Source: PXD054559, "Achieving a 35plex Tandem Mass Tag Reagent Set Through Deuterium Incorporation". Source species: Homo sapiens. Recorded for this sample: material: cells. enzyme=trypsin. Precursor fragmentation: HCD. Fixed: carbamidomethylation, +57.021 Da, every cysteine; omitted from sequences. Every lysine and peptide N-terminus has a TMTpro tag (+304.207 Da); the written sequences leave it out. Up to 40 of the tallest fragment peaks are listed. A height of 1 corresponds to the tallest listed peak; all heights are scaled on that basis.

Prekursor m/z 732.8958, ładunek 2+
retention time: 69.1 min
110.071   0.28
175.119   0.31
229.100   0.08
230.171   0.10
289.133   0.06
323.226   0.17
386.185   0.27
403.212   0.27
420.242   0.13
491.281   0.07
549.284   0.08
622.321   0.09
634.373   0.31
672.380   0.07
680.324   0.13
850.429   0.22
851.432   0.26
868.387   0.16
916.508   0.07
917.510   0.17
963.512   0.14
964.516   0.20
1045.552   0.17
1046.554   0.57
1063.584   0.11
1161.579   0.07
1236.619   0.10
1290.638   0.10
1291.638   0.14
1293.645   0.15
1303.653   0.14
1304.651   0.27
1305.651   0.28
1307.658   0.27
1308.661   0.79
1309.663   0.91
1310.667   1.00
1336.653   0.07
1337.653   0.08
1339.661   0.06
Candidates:
1. DEMLGLVPMR 99%
Theoretical neutral mass: 1463.7801 Da
Mass error: -2.1 ppm
Explained intensity: 22%
Bonds covered: 8 of 9
Protein: DNA repair protein RAD50 (RAD50, Q92878)
Observed mass: 1463.777 Da
Order taken from the database: P8-M9
Interpreted peaks: 175.119 is y(1) | 289.133 is y(2)-NH3 | 386.185 is y(3)-NH3 | 403.212 is y(3) | 420.242 is b(1) | 549.284 is b(2) | 672.380 is y(6) | 680.324 is b(3) | 850.429 is b(5) | 916.508 is y(8) | 963.512 is b(6) | 1045.552 is y(9)